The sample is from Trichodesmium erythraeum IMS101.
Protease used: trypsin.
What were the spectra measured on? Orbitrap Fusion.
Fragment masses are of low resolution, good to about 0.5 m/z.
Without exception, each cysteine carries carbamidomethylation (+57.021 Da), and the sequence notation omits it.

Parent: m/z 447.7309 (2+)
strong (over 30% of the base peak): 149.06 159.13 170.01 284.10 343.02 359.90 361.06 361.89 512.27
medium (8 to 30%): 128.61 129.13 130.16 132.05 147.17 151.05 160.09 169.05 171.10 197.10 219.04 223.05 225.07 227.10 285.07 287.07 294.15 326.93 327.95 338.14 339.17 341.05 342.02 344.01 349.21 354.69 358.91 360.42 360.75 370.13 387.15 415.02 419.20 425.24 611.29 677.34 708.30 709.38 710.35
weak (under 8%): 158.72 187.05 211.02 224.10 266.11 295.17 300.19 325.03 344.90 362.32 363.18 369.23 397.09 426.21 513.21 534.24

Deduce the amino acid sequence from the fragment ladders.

Taking the precursor at m/z 447.7309 with its charge of 2+, we get a neutral mass of 893.447 Da.

y-ion series, C-terminus onward, starting at 19.018 (water plus a proton):
y1 147.17: +128.15 = K/Q
y2 294.15: +146.98 = F
y3 425.24: +131.09 = M
y4 512.27: +87.03 = S
y5 611.29: +99.02 = V
y6 708.30: +97.01 = P
MH+ minus the last y ion: 186.15 = W

The assignment is WPVSMFK, and calculation gives its mass as 893.447 Da. The masses do not tell K from Q, so that choice is not read from the ladders.

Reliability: firm
Interpreted peaks: 147.17 y1, 266.11 b2-H2O, 284.10 b2, 294.15 y2, 354.69 y6²⁺, 425.24 y3, 426.21 y3 isotope, 512.27 y4, 513.21 y4 isotope, 611.29 y5, 708.30 y6